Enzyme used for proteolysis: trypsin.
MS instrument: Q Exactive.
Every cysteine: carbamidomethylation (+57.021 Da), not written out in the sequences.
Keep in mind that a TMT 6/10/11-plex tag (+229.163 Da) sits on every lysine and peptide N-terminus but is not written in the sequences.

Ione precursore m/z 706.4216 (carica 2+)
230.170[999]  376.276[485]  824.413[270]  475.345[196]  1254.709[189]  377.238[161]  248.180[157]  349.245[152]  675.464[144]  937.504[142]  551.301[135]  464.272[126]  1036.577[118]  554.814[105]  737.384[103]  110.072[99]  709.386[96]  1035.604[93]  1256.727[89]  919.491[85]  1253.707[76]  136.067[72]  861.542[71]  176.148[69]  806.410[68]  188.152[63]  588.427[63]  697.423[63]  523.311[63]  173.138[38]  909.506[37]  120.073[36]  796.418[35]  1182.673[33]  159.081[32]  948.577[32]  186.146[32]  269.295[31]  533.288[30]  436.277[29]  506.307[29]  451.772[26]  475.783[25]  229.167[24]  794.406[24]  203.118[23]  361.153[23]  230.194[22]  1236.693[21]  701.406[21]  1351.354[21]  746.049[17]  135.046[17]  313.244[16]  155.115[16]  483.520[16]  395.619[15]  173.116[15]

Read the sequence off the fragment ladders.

Precursor at m/z 706.4216 and 2+, hence neutral mass 1410.829 Da.

y series, read from the C-terminus, beginning at water plus a proton (19.018):
y1 376.276: +357.258 = K(+229.16)
y2 475.345: +99.069 = V
y3 588.427: +113.082 = L/I
y4 675.464: +87.037 = S
y5 861.542: +186.078 = W
y6 948.577: +87.035 = S
y7 1035.604: +87.027 = S
From the last y ion to the whole peptide (MH+): 376.23 = F with the terminal +229.16

Start at 1.007 (a proton) and follow the b series from the N-terminus:
b1 377.238: +376.231 = F with the terminal +229.16
b2 464.272: +87.034 = S
b3 551.301: +87.029 = S
b4 737.384: +186.083 = W
b5 824.413: +87.029 = S
b6 937.504: +113.091 = L/I
b7 1036.577: +99.073 = V
Delta (MH+ - H2O - last b): 357.25 = K(+229.16)

The spectrum is assigned to FSSWSLVK, calculated mass 1410.828 Da. These steps cannot tell L from I.

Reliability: 0.99
Ions assigned:
y1 +K 376.276
y2 +V 475.345
y3 +L 588.427
y4 +S 675.464
y5 +W 861.542
y6 +S 948.577
y7 +S 1035.604
b1 +F 377.238
b2 +S 464.272
b3 +S 551.301
b4 +W 737.384
b5 +S 824.413
b6 +L 937.504
b7 +V 1036.577
b3-H2O 533.288
b5-H2O 806.410
b6-H2O 919.491
a1 349.245
a2 436.277
a3 523.311
a4 709.386
a5 796.418
a6 909.506
p-H2O^2 697.423
int(SSW) 361.153
cleaved tag 230.170